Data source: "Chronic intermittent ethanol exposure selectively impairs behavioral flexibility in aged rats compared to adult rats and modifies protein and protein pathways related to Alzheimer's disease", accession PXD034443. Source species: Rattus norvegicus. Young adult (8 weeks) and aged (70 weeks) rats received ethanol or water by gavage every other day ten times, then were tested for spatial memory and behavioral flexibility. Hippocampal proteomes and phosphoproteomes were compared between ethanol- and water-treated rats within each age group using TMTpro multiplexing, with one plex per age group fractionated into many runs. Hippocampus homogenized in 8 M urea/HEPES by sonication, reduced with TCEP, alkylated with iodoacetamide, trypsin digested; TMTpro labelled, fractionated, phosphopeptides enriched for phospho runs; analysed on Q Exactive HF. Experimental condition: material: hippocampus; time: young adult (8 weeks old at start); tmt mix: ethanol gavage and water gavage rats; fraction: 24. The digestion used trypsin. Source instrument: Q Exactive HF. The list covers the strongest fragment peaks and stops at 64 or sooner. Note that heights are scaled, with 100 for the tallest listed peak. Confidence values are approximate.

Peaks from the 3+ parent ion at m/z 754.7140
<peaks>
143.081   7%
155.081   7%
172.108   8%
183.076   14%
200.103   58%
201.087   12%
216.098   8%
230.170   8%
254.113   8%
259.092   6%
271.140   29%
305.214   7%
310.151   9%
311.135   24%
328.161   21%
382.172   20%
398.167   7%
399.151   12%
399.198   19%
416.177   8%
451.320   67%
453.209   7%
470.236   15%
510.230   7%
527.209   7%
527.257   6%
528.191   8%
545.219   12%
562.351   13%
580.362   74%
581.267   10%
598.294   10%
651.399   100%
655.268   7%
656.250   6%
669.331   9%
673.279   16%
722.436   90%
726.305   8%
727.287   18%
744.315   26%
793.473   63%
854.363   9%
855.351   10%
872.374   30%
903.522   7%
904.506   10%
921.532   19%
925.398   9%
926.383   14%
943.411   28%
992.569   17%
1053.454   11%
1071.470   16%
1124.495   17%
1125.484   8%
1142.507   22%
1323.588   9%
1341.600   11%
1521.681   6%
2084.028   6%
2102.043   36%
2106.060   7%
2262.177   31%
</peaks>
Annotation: 451.320: y1, 580.362: y2, 651.399: y3, 722.436: y4, 793.473: y5, 921.532: y6, 992.569: y7, 216.098: b2, 416.177: b4, 545.219: b5, 673.279: b6, 744.315: b7, 872.374: b8, 943.411: b9, 1071.470: b10, 1142.507: b11, 1341.600: b13, 562.351: y2-H2O, 903.522: y6-H2O, 904.506: y6-NH3, 398.167: b4-H2O, 399.151: b4-NH3, 527.209: b5-H2O, 528.191: b5-NH3, 655.268: b6-H2O, 656.250: b6-NH3, 726.305: b7-H2O, 727.287: b7-NH3, 854.363: b8-H2O, 855.351: b8-NH3, 925.398: b9-H2O, 926.383: b9-NH3, 1053.454: b10-H2O, 1124.495: b11-H2O, 1125.484: b11-NH3, 1323.588: b13-H2O, 143.081: internal AA, 172.108: internal QA-CO, 183.076: internal AE-H2O, 200.103: internal QA, 201.087: internal AE, 259.092: internal EE, 271.140: internal AQA, 328.161: internal QAQ, 399.198: internal QAQA, 305.214: cleaved tag
Rank 1: QSAEEQAQAQAQAQAAAEK(tmtpro)
Estimated probability: 99%
Mods: a TMTpro tag on K19; Elemental formula: C86[13C]7H153N27[15N]2O36; Calculated monoisotopic mass: 2261.1209 Da; Precursor error: -0.3 ppm; Intensity explained: 81%; Backbone bonds with an ion: 16 of 18; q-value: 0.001